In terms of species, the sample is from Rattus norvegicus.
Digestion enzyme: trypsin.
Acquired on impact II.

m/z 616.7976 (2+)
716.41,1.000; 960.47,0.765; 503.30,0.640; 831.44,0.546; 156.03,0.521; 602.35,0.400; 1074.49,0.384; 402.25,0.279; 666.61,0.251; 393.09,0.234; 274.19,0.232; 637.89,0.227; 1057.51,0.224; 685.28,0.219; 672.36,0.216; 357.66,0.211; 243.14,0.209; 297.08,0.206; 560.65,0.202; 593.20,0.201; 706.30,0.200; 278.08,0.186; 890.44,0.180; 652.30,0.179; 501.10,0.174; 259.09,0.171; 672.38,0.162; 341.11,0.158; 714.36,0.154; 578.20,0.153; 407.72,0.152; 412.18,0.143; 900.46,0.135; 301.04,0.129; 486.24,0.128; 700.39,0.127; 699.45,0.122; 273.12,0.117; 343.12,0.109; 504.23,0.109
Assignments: 274.19 [y2] | 402.25 [y3] | 503.30 [y4] | 602.35 [y5] | 716.41 [y6] | 831.44 [y7] | 960.47 [y8] | 273.12 [b3] | 1057.51 [y9-NH3]
Candidate: SANEDNVTQVR
Reliability: 99%
Lower-ranked matches: -
Mods: none
Matched intensity: 41%
Backbone bonds with an ion: 7 of 10
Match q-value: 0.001
Observed mass: 1231.581 Da
Residues whose order the peaks leave open: S1-N3, V10-R11